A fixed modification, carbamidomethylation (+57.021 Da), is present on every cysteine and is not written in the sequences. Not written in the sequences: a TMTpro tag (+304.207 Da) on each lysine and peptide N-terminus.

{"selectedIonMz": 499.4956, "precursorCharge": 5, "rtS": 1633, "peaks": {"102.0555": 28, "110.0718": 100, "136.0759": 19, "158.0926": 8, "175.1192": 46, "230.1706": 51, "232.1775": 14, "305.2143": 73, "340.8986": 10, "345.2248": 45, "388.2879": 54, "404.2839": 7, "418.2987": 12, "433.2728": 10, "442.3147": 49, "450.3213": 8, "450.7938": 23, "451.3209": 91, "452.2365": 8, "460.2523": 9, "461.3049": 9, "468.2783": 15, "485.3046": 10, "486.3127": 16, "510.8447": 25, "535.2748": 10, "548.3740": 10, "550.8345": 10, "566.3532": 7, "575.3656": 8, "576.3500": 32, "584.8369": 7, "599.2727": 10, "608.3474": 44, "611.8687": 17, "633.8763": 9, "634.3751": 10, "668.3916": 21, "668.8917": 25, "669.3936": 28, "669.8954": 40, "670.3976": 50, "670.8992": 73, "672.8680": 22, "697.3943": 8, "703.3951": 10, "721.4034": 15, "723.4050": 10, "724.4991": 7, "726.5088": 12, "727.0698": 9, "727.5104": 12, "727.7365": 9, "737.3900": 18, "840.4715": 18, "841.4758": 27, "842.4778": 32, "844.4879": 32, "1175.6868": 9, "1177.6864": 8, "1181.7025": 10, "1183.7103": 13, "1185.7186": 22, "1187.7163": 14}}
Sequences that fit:
1. YKAEDEEHKK (confident, 99%)
Modified residues: only the fixed ones
Mass error: +1.4 ppm
Intensity explained: 38%
Bonds covered: 9 of 9
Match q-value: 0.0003
Neutral mass: 2492.442 Da
Residues whose order the peaks leave open: none
Labelled peaks: 102.0555 (imm(E)); 110.0718 (imm(H)); 136.0759 (imm(Y)); 305.2143 (intact tag); 340.8986 (y3^3); 442.3147 (y2^2); 450.7938 (b2^2); 451.3209 (y1); 468.2783 (b1); 486.3127 (b3^2); 510.8447 (y3^2); 550.8345 (b4^2); 575.3656 (y4^2); 608.3474 (b5^2); 672.8680 (b6^2); 697.3943 (y6^2); 737.3900 (b7^2)

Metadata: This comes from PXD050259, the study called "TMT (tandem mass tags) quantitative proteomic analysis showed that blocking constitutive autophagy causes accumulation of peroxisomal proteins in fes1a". The biological source of the sample is Arabidopsis thaliana. Conditions of this sample: material: seedlings; medium: MS solid medium. Cleaved with trypsin. Spectra were recorded on Q Exactive HF using HCD fragmentation.